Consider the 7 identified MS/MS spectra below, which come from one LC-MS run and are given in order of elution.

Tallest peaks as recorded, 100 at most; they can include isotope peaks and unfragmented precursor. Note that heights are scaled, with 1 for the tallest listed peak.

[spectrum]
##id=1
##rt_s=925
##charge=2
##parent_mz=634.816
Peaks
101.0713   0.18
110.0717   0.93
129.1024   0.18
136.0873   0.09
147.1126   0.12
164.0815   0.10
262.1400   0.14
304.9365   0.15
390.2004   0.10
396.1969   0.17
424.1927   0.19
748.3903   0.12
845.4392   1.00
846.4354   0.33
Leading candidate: ASQHPSLSAQDK
Confidence: 90%
Alternatives: none close
Annotation: 101.0713 is imm. Q | 110.0717 is imm. H | 129.1024 is y1-H2O | 147.1126 is y1 | 262.1400 is y2 | 390.2004 is y3 | 396.1969 is a4 | 424.1927 is b4 | 748.3903 is y7 | 845.4392 is y8 | 846.4354 is y8 isotope

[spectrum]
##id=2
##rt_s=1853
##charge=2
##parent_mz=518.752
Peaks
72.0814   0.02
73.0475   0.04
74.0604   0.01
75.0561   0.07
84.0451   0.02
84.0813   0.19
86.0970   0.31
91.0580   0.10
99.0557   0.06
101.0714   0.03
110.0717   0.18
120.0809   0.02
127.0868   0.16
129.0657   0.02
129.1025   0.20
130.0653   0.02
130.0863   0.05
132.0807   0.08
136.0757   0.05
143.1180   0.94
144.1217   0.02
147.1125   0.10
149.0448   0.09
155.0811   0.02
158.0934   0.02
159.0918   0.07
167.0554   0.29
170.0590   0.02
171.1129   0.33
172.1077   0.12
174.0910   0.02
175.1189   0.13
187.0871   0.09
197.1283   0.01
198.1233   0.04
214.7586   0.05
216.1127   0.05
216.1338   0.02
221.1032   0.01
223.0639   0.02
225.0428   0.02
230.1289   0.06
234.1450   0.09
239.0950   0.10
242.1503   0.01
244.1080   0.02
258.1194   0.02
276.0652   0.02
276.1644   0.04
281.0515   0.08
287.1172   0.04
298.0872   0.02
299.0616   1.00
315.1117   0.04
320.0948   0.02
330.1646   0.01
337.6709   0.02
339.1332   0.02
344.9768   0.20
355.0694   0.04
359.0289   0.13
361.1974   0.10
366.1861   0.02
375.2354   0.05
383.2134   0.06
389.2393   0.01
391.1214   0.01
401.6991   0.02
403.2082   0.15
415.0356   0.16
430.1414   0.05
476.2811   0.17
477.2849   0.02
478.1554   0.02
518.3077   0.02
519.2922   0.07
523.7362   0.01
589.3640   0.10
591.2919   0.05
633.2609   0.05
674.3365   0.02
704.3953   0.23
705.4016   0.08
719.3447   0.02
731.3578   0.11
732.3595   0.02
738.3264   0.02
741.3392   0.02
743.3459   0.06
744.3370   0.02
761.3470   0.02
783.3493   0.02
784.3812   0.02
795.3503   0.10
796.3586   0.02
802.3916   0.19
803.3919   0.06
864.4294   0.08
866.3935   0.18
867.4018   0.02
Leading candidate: GIAGM[Oxidation]DSLEK
Confidence: 99%
Alternatives: none close
Annotation: 84.0451 is imm. E-H2O | 84.0813 is imm. K-NH3 | 86.0970 is imm. L/I | 129.1025 is y1-H2O | 130.0863 is y1-NH3 | 143.1180 is a2 | 144.1217 is a2 isotope | 147.1125 is y1 | 171.1129 is b2 | 242.1503 is b3 | 330.1646 is internal SLE | 389.2393 is y3 | 591.2919 is y5 | 674.3365 is y6-CH4SO | 731.3578 is y7-CH4SO | 732.3595 is y7-CH4SO isotope | 738.3264 is y6 | 743.3459 is b8-H2O | 761.3470 is b8 | 795.3503 is y7 | 796.3586 is y7 isotope | 802.3916 is y8-CH4SO | 803.3919 is y8-CH4SO isotope | 866.3935 is y8 | 867.4018 is y8 isotope

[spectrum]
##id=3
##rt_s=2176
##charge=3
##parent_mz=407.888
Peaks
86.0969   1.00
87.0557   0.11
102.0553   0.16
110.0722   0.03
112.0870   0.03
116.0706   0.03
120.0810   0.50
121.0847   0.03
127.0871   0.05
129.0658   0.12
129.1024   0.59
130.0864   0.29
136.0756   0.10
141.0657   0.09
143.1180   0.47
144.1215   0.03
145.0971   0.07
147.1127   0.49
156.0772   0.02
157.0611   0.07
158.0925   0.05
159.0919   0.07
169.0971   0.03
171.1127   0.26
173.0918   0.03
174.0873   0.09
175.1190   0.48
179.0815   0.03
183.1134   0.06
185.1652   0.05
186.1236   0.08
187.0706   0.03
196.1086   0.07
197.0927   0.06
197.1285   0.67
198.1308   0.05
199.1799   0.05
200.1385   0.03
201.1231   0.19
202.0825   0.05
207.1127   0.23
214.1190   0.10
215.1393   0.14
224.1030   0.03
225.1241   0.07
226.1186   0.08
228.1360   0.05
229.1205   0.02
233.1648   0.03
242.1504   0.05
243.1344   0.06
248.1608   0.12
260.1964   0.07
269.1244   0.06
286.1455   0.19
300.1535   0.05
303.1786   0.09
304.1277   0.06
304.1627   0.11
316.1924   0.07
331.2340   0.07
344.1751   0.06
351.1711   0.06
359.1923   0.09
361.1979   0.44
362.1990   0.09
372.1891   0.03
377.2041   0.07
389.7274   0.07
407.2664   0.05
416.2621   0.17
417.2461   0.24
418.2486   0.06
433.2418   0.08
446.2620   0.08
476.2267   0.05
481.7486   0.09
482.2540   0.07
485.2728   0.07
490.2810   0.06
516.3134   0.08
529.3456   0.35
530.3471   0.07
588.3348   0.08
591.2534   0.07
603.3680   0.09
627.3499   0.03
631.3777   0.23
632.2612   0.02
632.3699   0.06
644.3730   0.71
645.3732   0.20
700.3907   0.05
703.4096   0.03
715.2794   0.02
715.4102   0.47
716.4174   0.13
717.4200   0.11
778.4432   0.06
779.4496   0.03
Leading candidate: ELNSFGKDAIK
Confidence: 99%
Alternatives: none close
Annotation: 86.0969 is imm. L/I | 87.0557 is imm. N | 102.0553 is a1 | 120.0810 is imm. F | 121.0847 is imm. F isotope | 129.1024 is y1-H2O | 130.0864 is y1-NH3 | 147.1127 is y1 | 215.1393 is a2 | 225.1241 is b2-H2O | 243.1344 is b2 | 260.1964 is y2 | 300.1535 is internal DAI | 316.1924 is y6²⁺ | 331.2340 is y3 | 372.1891 is internal GKDA | 389.7274 is y7²⁺ | 433.2418 is y8²⁺ | 446.2620 is y4 | 481.7486 is y9-NH3²⁺ | 482.2540 is y9-NH3²⁺ isotope | 631.3777 is y6 | 778.4432 is y7 | 779.4496 is y7 isotope

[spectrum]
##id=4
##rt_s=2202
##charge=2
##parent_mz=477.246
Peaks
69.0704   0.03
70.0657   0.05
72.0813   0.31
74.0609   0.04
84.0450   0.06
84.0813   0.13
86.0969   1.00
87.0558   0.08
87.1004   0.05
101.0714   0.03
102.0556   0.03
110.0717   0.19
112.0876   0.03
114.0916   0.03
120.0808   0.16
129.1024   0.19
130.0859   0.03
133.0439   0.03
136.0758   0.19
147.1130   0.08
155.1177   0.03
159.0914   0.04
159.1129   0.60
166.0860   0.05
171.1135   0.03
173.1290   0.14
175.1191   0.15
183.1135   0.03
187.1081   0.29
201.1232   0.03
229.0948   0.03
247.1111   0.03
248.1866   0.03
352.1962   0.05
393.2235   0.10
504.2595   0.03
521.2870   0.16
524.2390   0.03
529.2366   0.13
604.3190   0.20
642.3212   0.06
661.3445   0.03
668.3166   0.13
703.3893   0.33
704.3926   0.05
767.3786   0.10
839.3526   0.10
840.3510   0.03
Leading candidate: SVVM[Oxidation]QAFR
Confidence: 98%
Alternatives: none close
Annotation: 72.0813 is imm. V | 84.0450 is imm. Q-NH3 | 101.0714 is imm. Q | 112.0876 is imm. R-NH3 | 120.0808 is imm. F | 159.1129 is a2 | 175.1191 is y1 | 187.1081 is b2 | 393.2235 is y3 | 504.2595 is y4-NH3 | 521.2870 is y4 | 604.3190 is y5-CH4SO | 668.3166 is y5 | 703.3893 is y6-CH4SO | 704.3926 is y6-CH4SO isotope | 767.3786 is y6

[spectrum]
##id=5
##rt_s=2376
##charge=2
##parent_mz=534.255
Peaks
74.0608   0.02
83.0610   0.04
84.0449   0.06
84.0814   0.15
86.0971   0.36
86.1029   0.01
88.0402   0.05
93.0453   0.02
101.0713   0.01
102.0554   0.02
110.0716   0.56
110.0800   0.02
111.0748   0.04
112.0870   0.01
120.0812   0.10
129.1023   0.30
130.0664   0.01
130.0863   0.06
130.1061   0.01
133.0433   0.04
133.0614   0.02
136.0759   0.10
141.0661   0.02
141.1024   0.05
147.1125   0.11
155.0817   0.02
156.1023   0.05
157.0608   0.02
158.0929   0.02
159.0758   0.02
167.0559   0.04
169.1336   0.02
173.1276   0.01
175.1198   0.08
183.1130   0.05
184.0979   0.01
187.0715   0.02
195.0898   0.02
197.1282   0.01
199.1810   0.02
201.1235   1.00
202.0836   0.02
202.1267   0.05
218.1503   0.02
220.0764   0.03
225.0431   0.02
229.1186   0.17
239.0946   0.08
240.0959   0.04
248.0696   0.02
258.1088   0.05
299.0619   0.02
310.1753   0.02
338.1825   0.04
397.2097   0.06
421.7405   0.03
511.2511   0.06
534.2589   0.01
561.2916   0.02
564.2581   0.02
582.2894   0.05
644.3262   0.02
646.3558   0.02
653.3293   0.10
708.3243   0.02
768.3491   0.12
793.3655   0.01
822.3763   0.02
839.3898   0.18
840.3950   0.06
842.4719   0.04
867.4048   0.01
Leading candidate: DIADAANSYK
Confidence: 99%
Alternatives: none close
Annotation: 84.0814 is imm. K-NH3 | 86.0971 is imm. L/I | 88.0402 is a1 | 129.1023 is y1-H2O | 130.0863 is y1-NH3 | 130.1061 is y1-H2O isotope | 136.0759 is imm. Y | 147.1125 is y1 | 159.0758 is internal AD-CO | 187.0715 is internal AD | 201.1235 is a2 | 202.0836 is internal NS | 202.1267 is a2 isotope | 229.1186 is b2 | 258.1088 is internal ADA | 310.1753 is y2 | 397.2097 is y3 | 511.2511 is y4 | 582.2894 is y5 | 653.3293 is y6 | 768.3491 is y7 | 839.3898 is y8 | 840.3950 is y8 isotope

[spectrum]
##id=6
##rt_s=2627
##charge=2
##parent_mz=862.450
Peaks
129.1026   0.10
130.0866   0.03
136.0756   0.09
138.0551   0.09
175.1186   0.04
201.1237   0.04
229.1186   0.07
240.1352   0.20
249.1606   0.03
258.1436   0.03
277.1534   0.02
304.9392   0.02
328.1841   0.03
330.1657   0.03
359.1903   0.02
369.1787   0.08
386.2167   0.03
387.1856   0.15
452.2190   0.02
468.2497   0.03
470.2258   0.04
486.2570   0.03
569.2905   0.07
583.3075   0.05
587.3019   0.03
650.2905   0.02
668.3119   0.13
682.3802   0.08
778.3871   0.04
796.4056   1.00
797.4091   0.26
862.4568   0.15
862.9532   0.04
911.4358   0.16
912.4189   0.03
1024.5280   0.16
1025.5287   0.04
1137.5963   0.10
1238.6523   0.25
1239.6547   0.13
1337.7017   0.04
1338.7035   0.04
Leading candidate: GTVEVTILDPSGHRDK
Confidence: 90%
Alternatives: none close
Annotation: 129.1026 is y1-H2O | 130.0866 is y1-NH3 | 201.1237 is internal TV | 229.1186 is internal VE | 240.1352 is b3-H2O | 258.1436 is b3 | 328.1841 is internal VEV | 330.1657 is internal TVE | 359.1903 is a4 | 369.1787 is b4-H2O | 387.1856 is b4 | 468.2497 is b5-H2O | 486.2570 is b5 | 569.2905 is b6-H2O | 587.3019 is b6 | 682.3802 is b7-H2O | 778.3871 is y7-H2O | 796.4056 is y7 | 797.4091 is y7 isotope | 862.4568 is precursor²⁺ | 862.9532 is precursor²⁺ isotope | 911.4358 is y8 | 1024.5280 is y9 | 1025.5287 is y9 isotope | 1137.5963 is y10 | 1238.6523 is y11 | 1239.6547 is y11 isotope | 1337.7017 is y12 | 1338.7035 is y12 isotope

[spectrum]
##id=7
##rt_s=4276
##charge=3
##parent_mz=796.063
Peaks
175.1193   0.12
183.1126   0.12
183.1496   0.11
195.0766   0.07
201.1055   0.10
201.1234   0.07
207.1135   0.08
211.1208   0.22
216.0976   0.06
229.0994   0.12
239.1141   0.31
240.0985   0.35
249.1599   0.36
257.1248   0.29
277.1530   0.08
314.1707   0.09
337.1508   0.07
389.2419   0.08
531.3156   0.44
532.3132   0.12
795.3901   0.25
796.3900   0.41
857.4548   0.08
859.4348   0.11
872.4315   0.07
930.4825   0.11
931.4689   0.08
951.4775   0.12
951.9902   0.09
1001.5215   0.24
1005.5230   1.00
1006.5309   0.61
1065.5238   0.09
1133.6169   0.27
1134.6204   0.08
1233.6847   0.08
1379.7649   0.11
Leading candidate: QQPMSTNGYFVKPIFGSDLEK
Confidence: 90%
Alternatives: none close
Annotation: 201.1055 is internal PM-CO | 216.0976 is internal TN | 229.0994 is internal PM | 239.1141 is b2-H2O | 240.0985 is b2-NH3 | 257.1248 is b2 | 337.1508 is b3-NH3 | 389.2419 is y3 | 857.4548 is y15²⁺ | 951.4775 is y17²⁺ | 1005.5230 is y9 | 1006.5309 is y9 isotope | 1065.5238 is y19²⁺ | 1133.6169 is y10 | 1134.6204 is y10 isotope | 1379.7649 is y12

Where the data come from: Sample origin: Dreissena polymorpha. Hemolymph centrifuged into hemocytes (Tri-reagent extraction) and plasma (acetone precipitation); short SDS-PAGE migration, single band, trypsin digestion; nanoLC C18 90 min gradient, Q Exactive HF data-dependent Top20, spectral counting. Proteins were digested with trypsin. Instrument | Q Exactive HF.